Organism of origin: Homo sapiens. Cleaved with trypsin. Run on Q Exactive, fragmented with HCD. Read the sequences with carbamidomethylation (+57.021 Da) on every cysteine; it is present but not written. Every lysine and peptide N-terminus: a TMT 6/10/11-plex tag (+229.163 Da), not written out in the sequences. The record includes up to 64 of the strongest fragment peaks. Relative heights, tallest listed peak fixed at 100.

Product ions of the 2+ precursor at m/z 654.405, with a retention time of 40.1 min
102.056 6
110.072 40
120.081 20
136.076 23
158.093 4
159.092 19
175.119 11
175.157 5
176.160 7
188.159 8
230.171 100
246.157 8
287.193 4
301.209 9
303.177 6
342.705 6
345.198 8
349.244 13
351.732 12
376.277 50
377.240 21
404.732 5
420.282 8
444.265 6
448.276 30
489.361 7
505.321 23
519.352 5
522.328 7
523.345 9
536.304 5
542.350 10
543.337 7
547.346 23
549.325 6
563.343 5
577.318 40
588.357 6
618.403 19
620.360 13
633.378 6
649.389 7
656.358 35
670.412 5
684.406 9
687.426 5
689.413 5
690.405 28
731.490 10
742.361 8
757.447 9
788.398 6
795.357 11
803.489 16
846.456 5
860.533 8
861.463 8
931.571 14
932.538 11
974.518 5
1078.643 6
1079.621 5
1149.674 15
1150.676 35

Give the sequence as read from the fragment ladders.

Precursor m/z = 654.405, charge = 2+, neutral mass = 1306.795 Da.

With water plus a proton (19.018) as the starting point, the y ladder from the C-terminus reads:
y1 376.277: +357.259 = K(+229.16)
y2 505.321: +129.044 = E
y3 618.403: +113.082 = L/I
y4 731.490: +113.087 = L/I
y5 860.533: +129.043 = E
y6 931.571: +71.038 = A
Subtract the last y ion from the whole peptide (MH+): 376.23 = F with the terminal +229.16

Stepping through the b ions from the N-terminus, beginning from a proton (1.007):
b1 377.240: +376.233 = F with the terminal +229.16
b2 448.276: +71.036 = A
b3 577.318: +129.042 = E
b4 690.405: +113.087 = L/I
b5 803.489: +113.084 = L/I
b6 932.538: +129.049 = E
From the final b ion to the whole peptide (MH+ minus water): 357.25 = K(+229.16)

Record: peptide FAEIIEK, matched; mass 1306.790 Da, calculated. The steps do not tell L from I, so the letters chosen there are not shown by the ladders.

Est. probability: 0.99
Peak labels:
376.277,y1
505.321,y2
618.403,y3
731.490,y4
860.533,y5
931.571,y6
377.240,b1
448.276,b2
577.318,b3
690.405,b4
803.489,b5
932.538,b6
349.244,a1
420.282,a2
549.325,a3
102.056,imm. E
120.081,imm. F
230.171,intact tag